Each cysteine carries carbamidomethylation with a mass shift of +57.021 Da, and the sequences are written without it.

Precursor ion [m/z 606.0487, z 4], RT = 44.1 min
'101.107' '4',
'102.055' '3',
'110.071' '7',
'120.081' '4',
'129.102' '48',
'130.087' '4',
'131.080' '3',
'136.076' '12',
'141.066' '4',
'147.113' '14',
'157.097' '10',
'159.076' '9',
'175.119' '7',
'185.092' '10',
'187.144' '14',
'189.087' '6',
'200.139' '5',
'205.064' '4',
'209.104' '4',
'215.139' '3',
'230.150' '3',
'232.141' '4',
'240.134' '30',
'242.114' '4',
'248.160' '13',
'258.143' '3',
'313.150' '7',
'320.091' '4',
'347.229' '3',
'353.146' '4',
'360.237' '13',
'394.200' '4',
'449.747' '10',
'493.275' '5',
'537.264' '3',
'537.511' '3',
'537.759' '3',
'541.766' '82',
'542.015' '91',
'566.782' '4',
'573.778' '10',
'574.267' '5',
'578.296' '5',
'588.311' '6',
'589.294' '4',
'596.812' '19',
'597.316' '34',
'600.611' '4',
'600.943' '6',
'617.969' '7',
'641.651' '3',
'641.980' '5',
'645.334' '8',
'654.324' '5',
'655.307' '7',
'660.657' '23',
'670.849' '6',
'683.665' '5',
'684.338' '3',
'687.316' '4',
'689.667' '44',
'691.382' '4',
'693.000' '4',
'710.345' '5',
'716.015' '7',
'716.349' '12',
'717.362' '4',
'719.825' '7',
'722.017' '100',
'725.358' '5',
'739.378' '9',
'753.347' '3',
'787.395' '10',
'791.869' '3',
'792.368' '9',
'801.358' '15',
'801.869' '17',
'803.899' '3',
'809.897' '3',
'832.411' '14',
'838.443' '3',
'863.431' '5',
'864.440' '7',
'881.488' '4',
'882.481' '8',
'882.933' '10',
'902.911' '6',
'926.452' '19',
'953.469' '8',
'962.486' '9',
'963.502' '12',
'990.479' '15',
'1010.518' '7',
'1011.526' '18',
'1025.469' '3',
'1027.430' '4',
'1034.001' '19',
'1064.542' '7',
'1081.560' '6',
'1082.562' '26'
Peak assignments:
* 175.119 = y1 +R
* 232.141 = y2 +G
* 360.237 = y3 +K
* 449.747 = y8++
* 670.849 = y12++
* 739.378 = y13++ +H
* 803.899 = y14++ +E
* 832.411 = y15++ +G
* 882.933 = y16++ +T
* 926.452 = y17++ +S
* 617.969 = y17+++
* 641.651 = y18+++ +A
* 990.479 = y19++ +G
* 660.657 = y19+++
* 1034.001 = y20++ +S
* 689.667 = y20+++
* 722.017 = y21+++ +P
* 541.766 = y21++++
* 159.076 = b2 +AS
* 258.143 = b3 +V
* 141.066 = b2-H2O
* 240.134 = b3-H2O
* 753.347 = b16-H2O++
* 131.080 = a2
* 230.150 = a3
* 242.114 = int(PSG)
* 313.150 = int(PSGA)
* 101.107 = immonium K
* 102.055 = immonium E
* 110.071 = immonium H
* 542.015 = y21++++ 13C
* 641.980 = y18+++ 13C
Rank 1: ASVPSGASTGEHEALELRDGD[Dehydrated]KGR
Confidence: weak
Other contenders: ASVPSGASTGEHEALELRD[Dehydrated]GDKGR [weak]
The peaks do not settle the modification site.
Neutral mass: 2420.166 Da

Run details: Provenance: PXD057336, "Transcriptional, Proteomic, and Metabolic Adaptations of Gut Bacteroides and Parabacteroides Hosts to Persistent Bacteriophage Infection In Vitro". The study asks how gut Bacteroides and Parabacteroides hosts adapt to persistent phage infection (crAss-like and other phages), allowing phage and host to coexist. Four phage-host pairs were serially co-cultured with phage, or without phage as controls, for 5 days in FAB medium, with 4 biological replicates each. Cell pellets and culture supernatants were collected at mid-log phase on day 5 for proteomics. Digestion: trypsin. Fragment spectra were generated by HCD and measured on Orbitrap Exploris 480.